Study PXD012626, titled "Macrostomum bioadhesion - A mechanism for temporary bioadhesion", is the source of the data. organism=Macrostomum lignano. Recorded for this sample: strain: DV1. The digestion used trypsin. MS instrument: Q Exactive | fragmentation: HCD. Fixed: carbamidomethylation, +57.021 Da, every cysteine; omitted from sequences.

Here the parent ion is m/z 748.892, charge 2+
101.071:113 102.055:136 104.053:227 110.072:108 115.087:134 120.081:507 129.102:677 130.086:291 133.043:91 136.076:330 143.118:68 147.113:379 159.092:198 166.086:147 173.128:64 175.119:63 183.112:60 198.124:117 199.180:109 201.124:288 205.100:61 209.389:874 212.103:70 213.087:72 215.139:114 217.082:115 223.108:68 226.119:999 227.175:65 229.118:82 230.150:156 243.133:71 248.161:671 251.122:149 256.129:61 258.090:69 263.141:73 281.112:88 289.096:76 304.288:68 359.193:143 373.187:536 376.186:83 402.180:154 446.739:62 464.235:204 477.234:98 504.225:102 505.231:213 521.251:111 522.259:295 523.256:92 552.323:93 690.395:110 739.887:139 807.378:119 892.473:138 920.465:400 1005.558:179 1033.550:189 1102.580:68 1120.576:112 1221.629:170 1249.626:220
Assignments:
147.113: y1
248.161: y2
464.235: y4
552.323: y10^2
807.378: b7
920.465: b8
1033.550: b9
1120.576: b10
1249.626: b11
129.102: y1-18
130.086: y1-17
230.150: y2-18
359.193: y3-18
1102.580: b10-18
251.122: a2
892.473: a8
1005.558: a9
1221.629: a11
739.887: parent-18^2
102.055: imm E
104.053: imm M
120.081: imm F
Putative peptide: MFDRLSGLLSETK
Posterior probability: 99%
Competing matches: none
Mods: none
Bonds covered: 7 of 12
Measured neutral mass: 1495.769 Da
Order taken from the database: M1-D3, R4-G7